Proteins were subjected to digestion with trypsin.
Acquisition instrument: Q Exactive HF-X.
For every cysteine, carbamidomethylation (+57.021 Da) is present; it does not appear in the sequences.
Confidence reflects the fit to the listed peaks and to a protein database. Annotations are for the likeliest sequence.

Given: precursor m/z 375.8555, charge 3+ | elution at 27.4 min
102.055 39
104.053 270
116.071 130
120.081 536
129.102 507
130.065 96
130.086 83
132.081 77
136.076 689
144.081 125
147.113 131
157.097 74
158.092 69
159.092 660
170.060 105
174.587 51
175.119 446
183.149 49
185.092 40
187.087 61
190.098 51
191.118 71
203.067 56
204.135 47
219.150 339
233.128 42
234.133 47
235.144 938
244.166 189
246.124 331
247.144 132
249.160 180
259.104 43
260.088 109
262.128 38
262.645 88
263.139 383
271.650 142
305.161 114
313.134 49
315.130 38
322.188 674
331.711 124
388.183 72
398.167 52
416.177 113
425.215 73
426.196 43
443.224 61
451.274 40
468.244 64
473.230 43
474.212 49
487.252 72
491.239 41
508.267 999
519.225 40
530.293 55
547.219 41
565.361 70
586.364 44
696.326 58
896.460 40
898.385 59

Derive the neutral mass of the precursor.
M = (m/z − 1.00728) × 3 = 1124.545 Da.

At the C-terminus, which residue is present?
R (arginine).

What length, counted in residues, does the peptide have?
A total of 9 residues.

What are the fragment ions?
[(175.119, "y1 +R"), (322.188, "y2 +F"), (508.267, "y3 +W"), (696.326, "y5 +GM"), (898.385, "y7 +SD"), (487.252, "b5"), (158.092, "y1-NH3"), (305.161, "y2-NH3"), (491.239, "y3-NH3"), (246.124, "y3-NH3 2+"), (203.067, "internal-SD"), (260.088, "internal-SDG"), (388.183, "internal-KSDG"), (104.053, "imm. M"), (120.081, "imm. F"), (159.092, "imm. W")]

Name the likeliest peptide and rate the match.
VKSDGMWFR
Estimated probability: 98%